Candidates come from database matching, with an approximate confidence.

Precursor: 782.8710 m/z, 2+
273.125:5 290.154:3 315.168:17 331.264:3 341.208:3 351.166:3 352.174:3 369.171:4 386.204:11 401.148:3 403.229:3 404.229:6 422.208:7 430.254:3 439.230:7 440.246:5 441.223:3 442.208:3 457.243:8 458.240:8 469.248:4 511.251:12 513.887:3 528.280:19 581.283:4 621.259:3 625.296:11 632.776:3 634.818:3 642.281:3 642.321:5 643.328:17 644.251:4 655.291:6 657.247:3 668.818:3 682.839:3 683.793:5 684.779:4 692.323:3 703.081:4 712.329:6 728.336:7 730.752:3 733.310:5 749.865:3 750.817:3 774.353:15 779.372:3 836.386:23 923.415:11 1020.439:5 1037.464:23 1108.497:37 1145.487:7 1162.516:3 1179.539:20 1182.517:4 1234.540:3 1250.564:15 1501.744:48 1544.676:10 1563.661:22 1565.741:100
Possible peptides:
- SNIAAANSGSNSSGATR (prob. 0.99)
Elemental formula: C59H101N23O27; Mass error: +2.4 ppm; Share of listed intensity explained: 43%; Bonds covered: 9 of 16; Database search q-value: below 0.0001; Order not fixed by the main ion series: S1-I3, N11-S13, G14-R17
Ion assignments: 404.23 y4 | 692.32 y7 +NSS | 779.37 y8 +S | 836.39 y9 +G | 923.42 y10 +S | 1037.46 y11 +N | 1108.50 y12 +A | 1179.54 y13 +A | 1250.56 y14 +A | 315.17 b3 +SNI | 386.20 b4 +A | 457.24 b5 +A | 528.28 b6 +A | 642.32 b7 +N | 1020.44 y11-NH3 | 1162.52 y13-NH3 | 369.17 b4-NH3 | 439.23 b5-H2O | 511.25 b6-NH3 | 625.30 b7-NH3 | 712.33 b8-NH3 | 774.35 precursor-NH3++

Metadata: Organism of origin: Homo sapiens. Digestion of the proteins employed trypsin. Mass spectrometer: timsTOF Pro.